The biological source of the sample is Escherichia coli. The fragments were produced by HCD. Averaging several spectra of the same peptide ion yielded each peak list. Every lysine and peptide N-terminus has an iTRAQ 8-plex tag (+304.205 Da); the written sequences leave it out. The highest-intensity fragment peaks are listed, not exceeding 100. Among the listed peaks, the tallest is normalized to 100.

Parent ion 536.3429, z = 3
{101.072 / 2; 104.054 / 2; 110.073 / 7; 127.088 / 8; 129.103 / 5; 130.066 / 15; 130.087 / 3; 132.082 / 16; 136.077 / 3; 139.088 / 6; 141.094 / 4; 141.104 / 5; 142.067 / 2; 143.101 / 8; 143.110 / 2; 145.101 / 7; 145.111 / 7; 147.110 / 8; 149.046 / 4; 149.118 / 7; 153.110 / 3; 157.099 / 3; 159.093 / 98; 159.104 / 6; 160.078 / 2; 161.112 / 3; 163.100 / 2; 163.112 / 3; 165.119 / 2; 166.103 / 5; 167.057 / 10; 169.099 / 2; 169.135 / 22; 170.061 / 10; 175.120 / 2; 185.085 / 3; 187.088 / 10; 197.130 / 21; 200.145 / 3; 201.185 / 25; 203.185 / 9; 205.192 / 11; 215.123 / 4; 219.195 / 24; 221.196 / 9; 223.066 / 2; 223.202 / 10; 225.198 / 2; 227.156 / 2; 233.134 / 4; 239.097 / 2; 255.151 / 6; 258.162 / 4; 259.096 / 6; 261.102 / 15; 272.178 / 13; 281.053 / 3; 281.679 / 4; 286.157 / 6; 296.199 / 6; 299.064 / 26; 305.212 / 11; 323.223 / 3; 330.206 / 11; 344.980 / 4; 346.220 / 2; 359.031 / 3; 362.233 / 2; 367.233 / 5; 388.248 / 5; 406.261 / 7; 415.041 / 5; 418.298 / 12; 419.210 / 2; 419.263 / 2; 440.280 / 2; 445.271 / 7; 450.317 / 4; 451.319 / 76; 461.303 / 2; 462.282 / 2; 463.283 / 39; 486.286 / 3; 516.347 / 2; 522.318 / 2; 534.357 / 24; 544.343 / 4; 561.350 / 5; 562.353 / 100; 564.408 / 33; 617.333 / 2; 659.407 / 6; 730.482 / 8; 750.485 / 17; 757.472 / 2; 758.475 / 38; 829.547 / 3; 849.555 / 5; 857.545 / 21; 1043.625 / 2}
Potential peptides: {"TGVPVVWIK": "secure"}
Modifications: only the fixed ones
Elemental formula: C63[13C]14H127N17[15N]2O17
Share of listed intensity explained: 57%
From protein: NADH-quinone oxidoreductase subunit C/D (nuoC, P33599)
Explained peaks: int. GV-CO 129.103; int. GV 157.099; immonium W 159.093; int. VP-CO 169.135; int. VP 197.130; int. VW-CO 258.162; int. VW 286.157; int. VPV 296.199; cleaved tag 305.212; y3-NH3^2 367.233; b1 406.261; b2-H2O 445.271; y1 451.319; b2 463.283; a3 534.357; b3-H2O 544.343; b3 562.353; y2 564.408; b4 659.407; a5 730.482; y3 750.485; b5 758.475; a6 829.547; y4 849.555; b6 857.545; b7 1043.625